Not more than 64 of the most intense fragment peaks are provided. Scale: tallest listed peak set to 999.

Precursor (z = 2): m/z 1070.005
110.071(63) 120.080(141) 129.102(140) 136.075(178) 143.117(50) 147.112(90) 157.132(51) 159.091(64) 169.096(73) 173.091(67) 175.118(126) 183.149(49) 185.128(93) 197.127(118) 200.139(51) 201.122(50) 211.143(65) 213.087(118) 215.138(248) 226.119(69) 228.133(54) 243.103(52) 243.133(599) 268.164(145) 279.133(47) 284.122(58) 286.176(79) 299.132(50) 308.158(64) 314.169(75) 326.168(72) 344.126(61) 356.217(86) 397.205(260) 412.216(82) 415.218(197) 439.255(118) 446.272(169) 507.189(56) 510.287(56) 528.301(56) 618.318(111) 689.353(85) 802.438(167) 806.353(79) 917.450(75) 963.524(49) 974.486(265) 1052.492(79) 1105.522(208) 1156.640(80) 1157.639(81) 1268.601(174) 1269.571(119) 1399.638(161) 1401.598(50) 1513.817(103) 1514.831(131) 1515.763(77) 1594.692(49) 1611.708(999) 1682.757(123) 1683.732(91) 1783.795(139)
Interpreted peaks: 175.118 [y1]; 446.272 [y4]; 618.318 [y6]; 689.353 [y7]; 802.438 [y8]; 974.486 [y10]; 1105.522 [y11]; 1268.601 [y12]; 1399.638 [y13]; 1611.708 [y15]; 806.353 [y15^2]; 1682.757 [y16]; 1783.795 [y17]; 243.133 [b2]; 356.217 [b3]; 528.301 [b5]; 1594.692 [y15-17]; 439.255 [b4-18]; 510.287 [b5-18]; 215.138 [a2]; 157.132 [int. LA-28]; 169.096 [int. AP]; 173.091 [int. TA]; 185.128 [int. LA]; 213.087 [int. PD]; 268.164 [int. ITA-18]; 284.122 [int. APD]; 286.176 [int. ITA]; 344.126 [int. PDM]; 415.218 [int. EITA]; 507.189 [int. PDMY]; 136.075 [imm. Y]
Leading candidate: IEITAPDMYMGDLAGDLASR (prob. 0.99)
PTMs: none | Molecular formula: C91H147N23O32S2 | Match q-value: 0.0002 | Residues the ladder does not order: I1-E2, P6-D7, G11-D12, G15-D16, L17-S19

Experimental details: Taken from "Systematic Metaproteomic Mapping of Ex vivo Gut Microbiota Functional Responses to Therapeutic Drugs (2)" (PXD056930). Experimental condition: organism: human gut metagenome; material: feces (ex vivo cultured gut microbiota). Protein cleavage by trypsin. Measured on Orbitrap Exploris 480 (HCD).